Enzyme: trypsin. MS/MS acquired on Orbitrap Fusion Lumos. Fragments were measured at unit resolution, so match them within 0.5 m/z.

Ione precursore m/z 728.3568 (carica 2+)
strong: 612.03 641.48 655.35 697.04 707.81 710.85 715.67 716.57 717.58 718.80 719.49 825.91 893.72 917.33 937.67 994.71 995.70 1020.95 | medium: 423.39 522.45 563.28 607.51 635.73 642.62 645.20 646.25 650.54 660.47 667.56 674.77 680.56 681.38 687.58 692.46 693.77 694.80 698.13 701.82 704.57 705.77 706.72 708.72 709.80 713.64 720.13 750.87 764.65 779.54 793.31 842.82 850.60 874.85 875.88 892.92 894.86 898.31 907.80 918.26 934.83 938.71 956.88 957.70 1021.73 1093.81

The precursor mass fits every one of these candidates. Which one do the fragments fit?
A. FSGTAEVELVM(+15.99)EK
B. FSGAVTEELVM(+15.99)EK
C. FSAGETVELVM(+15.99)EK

It is B, FSGAVTEELVM(+15.99)EK.

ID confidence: 0.99
Peak assignments: [(423.39, "y3"), (522.45, "y4"), (635.73, "y5"), (692.46, "b7"), (719.49, "prec-H2O++"), (764.65, "y6"), (893.72, "y7"), (894.86, "y7 isotope"), (934.83, "b9"), (994.71, "y8"), (995.70, "y8 isotope"), (1093.81, "y9")]